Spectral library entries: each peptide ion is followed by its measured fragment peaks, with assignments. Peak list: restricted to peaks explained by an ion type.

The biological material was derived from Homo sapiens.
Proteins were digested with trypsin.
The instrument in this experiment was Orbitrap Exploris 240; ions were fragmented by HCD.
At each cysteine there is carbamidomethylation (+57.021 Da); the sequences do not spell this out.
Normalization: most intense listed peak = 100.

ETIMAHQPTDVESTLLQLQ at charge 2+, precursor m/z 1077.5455
197.129 18 int. TI-H2O
215.140 14 int. TI
242.150 84 y_2-H2O
243.134 18 y_2-NH3
260.161 100 y_2
326.171 17 b_3-H2O
355.235 46 int. LLQ
370.208 38 y_3-H2O
371.196 22 y_3-NH3
388.220 21 y_3
501.297 13 y_4
553.750 25 b_10-H2O 2+
562.759 24 b_10 2+
603.294 16 b_11-H2O 2+
603.791 19 b_11-H2O 2+ M+1
612.291 39 b_11 2+
676.816 52 b_12 2+
683.314 33 b_6
711.325 40 b_13-H2O 2+
720.325 14 b_13 2+
761.849 28 b_14-H2O 2+
811.376 91 b_7
1009.471 26 b_9
1124.505 51 b_10
1205.542 19 b_11-H2O
1223.571 52 b_11
1352.613 34 b_12
1421.636 24 b_13-H2O
1635.749 21 b_15-H2O
1766.856 39 b_16
1767.864 49 b_16 M+1
1894.899 28 b_17
Probability: 0.99